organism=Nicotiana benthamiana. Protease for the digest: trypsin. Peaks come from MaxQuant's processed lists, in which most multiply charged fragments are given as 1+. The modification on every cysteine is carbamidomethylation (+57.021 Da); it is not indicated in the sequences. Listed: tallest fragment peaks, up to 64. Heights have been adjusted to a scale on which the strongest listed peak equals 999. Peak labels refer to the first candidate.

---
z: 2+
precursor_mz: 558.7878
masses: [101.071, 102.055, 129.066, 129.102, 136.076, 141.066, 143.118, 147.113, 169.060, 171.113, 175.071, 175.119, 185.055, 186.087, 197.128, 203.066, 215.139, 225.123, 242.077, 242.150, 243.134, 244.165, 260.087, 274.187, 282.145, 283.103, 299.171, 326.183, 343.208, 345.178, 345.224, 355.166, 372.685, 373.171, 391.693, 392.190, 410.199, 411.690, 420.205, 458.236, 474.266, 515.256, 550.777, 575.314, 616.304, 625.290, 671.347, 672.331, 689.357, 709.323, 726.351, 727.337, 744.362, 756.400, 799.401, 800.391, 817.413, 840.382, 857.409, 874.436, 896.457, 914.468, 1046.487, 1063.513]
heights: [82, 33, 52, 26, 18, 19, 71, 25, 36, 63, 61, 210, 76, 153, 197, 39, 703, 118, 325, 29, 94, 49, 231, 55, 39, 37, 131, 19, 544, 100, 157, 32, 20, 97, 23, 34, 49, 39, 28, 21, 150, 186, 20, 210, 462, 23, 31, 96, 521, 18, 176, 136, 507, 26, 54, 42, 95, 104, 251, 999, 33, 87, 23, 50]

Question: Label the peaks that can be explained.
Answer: imm(Q) = 101.071; a1 = 102.055; int IG-CO = 143.118; int IG = 171.113; y1 = 175.119; int GQ = 186.087; a2 = 215.139; b2-H2O = 225.123; b2 = 243.134; y2 = 274.187; b3-H2O = 282.145; int IGQ = 299.171; y6^2+ = 345.178; y3 = 345.224; b4-H2O = 410.199; y4 = 474.266; y5 = 575.314; b6-H2O = 625.290; y6-H2O = 671.347; y6-NH3 = 672.331; y6 = 689.357; y7-H2O = 799.401; y7-NH3 = 800.391; y7 = 817.413; y8-NH3 = 857.409; y8 = 874.436

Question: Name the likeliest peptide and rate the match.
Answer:
#1 EIGQNTEAVR, probability 0.99